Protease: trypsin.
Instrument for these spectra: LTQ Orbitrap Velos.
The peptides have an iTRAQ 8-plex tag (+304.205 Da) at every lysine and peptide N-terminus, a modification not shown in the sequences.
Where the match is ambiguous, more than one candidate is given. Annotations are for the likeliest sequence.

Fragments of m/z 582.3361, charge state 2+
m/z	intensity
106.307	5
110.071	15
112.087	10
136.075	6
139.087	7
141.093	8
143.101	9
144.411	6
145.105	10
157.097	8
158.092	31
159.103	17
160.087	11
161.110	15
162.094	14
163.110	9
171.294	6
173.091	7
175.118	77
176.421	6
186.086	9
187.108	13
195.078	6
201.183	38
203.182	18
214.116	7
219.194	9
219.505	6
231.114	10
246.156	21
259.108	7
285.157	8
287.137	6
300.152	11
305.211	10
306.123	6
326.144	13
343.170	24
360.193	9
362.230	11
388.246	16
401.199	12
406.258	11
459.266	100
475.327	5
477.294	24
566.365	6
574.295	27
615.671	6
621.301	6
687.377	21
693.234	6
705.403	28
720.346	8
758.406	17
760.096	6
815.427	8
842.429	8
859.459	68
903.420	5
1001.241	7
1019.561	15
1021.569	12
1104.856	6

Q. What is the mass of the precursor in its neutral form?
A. Subtract 1.00728 from the m/z and multiply the result by 2: 1162.658 Da.

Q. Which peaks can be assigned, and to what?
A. {"y1 +R": 175.118, "y2 +A": 246.156, "y3 +N": 360.193, "y4 +V": 459.266, "y5 +D": 574.295, "y6 +I": 687.377, "y7 +A": 758.406, "b1 +T": 406.258, "b2 +A": 477.294, "b4 +ID": 705.403, "y1-NH3": 158.092, "y3-NH3": 343.170, "internal-NA": 186.086, "internal-VN": 214.116, "internal-AID": 300.152, "R-NH3 immonium": 112.087, "tag ion": 305.211}

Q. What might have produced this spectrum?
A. TAIDVNAR (99%)

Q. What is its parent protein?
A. Pyruvate kinase (PK3, Q2TSW8), residues 405 to 412.

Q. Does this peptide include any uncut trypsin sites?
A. No missed sites.